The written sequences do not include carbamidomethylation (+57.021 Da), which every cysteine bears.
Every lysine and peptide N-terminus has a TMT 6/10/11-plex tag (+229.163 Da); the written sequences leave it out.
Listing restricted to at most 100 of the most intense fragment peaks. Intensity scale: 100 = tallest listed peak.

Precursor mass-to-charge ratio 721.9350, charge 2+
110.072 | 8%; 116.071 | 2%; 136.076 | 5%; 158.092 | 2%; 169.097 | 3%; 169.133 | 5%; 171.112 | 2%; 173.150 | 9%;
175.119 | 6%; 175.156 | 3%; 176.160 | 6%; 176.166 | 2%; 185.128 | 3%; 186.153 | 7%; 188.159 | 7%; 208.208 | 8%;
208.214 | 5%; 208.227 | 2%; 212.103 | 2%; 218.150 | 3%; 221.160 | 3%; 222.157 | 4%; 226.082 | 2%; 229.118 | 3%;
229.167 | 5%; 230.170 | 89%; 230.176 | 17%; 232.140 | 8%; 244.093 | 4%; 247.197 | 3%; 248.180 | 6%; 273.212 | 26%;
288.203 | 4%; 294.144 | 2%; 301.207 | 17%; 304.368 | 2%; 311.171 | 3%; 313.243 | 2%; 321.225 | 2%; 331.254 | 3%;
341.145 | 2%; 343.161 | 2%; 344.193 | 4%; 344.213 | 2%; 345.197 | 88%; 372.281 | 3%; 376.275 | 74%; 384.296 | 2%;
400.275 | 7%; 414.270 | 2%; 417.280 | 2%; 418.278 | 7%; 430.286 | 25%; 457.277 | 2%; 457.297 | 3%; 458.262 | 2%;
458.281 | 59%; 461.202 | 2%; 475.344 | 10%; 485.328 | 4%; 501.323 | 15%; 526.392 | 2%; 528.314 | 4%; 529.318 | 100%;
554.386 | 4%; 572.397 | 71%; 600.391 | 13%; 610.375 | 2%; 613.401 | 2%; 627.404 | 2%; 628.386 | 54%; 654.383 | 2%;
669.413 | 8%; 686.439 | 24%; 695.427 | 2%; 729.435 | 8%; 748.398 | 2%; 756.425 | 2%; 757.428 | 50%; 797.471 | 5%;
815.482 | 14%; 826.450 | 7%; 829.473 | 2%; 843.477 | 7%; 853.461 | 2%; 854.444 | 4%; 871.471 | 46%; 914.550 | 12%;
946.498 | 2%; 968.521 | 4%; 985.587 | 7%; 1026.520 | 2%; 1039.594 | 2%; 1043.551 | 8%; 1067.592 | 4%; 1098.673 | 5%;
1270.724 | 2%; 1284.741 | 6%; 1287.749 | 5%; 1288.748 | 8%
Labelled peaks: int(AV) = 171.112, int(LA) = 185.128, int(NP) = 212.103, int(EN-18) = 226.082, int(VE) = 229.118, intact tag = 230.170, int(EN) = 244.093, int(NPV) = 311.171, int(ENP) = 341.145, int(VEN) = 343.161, b1 = 345.197, y1 = 376.275, a2 = 430.286, b2 = 458.281, y2 = 475.344, a3 = 501.323, b3 = 529.318, y3-18 = 554.386, y3 = 572.397, a4 = 600.391, b4-18 = 610.375, b4 = 628.386, y4-17 = 669.413, y4 = 686.439, a5 = 729.435, b5 = 757.428, y5-18 = 797.471, y5 = 815.482, a6 = 843.477, b6-18 = 853.461, b6-17 = 854.444, b6 = 871.471, y6 = 914.550, b7 = 968.521, y7 = 985.587, a8 = 1039.594, b8 = 1067.592, y8 = 1098.673
Proposed peptide: DLAVENPVK (prob. 0.99)
Modifications: only the fixed ones | Calculated monoisotopic mass: 1441.8546 Da | Share of listed intensity explained: 74% | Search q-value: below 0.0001 | Source protein: Mitochondrial chaperone BCS1 (BCS1L, Q9Y276) | Residues whose order the peaks leave open: none

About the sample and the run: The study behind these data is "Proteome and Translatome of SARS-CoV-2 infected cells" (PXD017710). Sample from Homo sapiens. Sample conditions: run type: fraction series; material: cells; fraction: 3. Proteolytic enzyme: trypsin. Fragment spectra were generated by HCD and measured on Q Exactive HF.